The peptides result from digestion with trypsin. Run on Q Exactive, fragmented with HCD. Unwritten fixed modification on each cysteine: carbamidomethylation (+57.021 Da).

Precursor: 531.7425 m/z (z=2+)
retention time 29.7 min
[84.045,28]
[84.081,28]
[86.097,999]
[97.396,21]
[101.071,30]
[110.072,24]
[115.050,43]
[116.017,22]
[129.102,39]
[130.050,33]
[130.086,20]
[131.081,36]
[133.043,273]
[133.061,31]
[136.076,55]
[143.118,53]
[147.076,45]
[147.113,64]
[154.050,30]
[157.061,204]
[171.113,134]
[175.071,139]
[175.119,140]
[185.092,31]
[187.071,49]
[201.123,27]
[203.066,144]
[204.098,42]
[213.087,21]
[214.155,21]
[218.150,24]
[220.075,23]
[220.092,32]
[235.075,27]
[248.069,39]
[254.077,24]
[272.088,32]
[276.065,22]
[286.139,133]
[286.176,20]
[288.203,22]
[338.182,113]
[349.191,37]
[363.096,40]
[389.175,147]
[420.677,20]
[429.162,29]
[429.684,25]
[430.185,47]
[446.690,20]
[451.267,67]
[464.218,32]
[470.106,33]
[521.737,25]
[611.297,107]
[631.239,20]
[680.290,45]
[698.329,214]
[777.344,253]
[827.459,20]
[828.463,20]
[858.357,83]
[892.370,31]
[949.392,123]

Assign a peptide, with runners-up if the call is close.
IGDPSEDMAK
Estimated confidence: secure

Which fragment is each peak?
mz,ion
86.10,immonium L/I
777.34,y7
389.18,y7²⁺
171.11,b2
286.14,b3
949.39,y9
147.11,y1
143.12,a2
680.29,y6
129.10,y1-H2O
349.19,y3
464.22,y4
892.37,y8
185.09,internal-PS
429.16,internal-DPSE
84.05,immonium E-H2O
84.08,immonium K-NH3
201.12,y2-NH3
218.15,y2
213.09,internal-DP
631.24,internal-PSEDMA
130.09,y1-NH3
446.69,y8²⁺

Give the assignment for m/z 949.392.
m/z 949.392 is due to y9, that is, the last 9 residues (GDPSEDMAK), charge 1+.

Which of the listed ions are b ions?
b2 and b3.